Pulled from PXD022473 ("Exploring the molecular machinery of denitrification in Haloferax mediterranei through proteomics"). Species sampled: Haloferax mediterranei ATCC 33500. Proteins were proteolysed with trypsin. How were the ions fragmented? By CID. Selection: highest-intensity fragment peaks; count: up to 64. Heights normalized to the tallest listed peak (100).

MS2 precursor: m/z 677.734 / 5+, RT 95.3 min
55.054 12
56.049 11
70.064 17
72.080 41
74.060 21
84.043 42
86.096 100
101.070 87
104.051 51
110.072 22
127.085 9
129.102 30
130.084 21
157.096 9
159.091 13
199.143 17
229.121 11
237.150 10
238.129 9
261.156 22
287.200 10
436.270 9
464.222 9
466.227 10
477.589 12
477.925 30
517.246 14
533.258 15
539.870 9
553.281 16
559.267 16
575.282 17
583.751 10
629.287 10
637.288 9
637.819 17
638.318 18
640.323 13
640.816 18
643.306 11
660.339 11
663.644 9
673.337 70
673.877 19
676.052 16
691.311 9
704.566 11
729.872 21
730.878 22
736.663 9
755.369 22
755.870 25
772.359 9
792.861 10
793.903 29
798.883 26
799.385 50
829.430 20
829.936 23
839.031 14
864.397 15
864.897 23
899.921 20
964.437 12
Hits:
1) IDVHYNPGHIQAIQAMSTEPTGDWLVVLNK plus a calcium ion in place of two protons (+37.947 Da), site not determined (40%)
Peak identities:
* 70.064 = imm P
* 72.080 = imm V
* 74.060 = y1^2
* 84.043 = imm E-18
* 86.096 = imm L/I
* 101.070 = imm Q
* 104.051 = imm M
* 110.072 = imm H
* 129.102 = y1-18
* 130.084 = y1-17
* 159.091 = imm W
* 199.143 = int(VV)
* 229.121 = b2
* 261.156 = y2
* 436.270 = y7^2
* 517.246 = b9^2
* 553.281 = b15^3
* 637.819 = b11^2
* 638.318 = b11^2 isotope
* 640.323 = y11^2
* 673.337 = b12^2
* 729.872 = b13^2
* 755.369 = y13^2
* 755.870 = y13^2 isotope
* 793.903 = b14^2
* 798.883 = y14^2
* 799.385 = y14^2 isotope
* 829.430 = b15^2
* 829.936 = b15^2 isotope
* 864.397 = y15^2
* 864.897 = y15^2 isotope
* 899.921 = y16^2